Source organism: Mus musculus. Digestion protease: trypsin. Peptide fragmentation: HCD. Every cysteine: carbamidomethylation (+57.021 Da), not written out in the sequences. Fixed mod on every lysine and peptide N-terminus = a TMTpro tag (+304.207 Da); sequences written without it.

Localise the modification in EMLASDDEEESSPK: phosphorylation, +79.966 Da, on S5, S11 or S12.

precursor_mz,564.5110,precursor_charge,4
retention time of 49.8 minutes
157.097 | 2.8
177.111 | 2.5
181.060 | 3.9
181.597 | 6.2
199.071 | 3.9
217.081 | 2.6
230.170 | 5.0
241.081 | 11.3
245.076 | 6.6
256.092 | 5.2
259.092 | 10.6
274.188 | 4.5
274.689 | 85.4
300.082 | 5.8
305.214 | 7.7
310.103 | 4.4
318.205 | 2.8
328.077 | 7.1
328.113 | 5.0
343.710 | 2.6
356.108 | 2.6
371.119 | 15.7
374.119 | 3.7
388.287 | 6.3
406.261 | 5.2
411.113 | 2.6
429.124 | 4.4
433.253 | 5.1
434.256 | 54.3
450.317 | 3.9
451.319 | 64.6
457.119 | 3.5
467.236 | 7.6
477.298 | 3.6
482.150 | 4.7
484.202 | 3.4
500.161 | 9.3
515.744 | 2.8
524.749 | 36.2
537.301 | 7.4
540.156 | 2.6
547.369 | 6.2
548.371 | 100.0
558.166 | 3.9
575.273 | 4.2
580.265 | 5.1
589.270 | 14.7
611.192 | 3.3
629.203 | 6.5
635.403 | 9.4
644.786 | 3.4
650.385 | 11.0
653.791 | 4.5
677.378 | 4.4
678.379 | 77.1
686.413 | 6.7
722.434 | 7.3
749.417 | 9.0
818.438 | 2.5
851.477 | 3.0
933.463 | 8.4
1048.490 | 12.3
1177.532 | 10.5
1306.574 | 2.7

With the modification at S5, the peptide reads EMLAS(ph)DDEEESSPK. It is S5, and not S11, that fits y4 at 722.434 and y5 at 851.477. A fit to y3 at 635.403, y4 at 722.434 and y5 at 851.477 is obtained with S5 and not with S12.

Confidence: 99%
Assigned peaks:
199.071 int. ES-H2O
217.081 int. ES
241.081 int. EE-H2O
245.076 int. DE
259.092 int. EE
274.689 y2++
305.214 whole tag
318.205 y3++
356.108 int. DEE-H2O
374.119 int. DEE
406.261 a1
434.256 b1
451.319 y1
537.301 a2
548.371 y2
635.403 y3
650.385 a3
678.379 b3
722.434 y4
749.417 b4
818.438 b5-H3PO4
851.477 y5
933.463 b6-H3PO4
1048.490 b7-H3PO4
1177.532 b8-H3PO4
1306.574 b9-H3PO4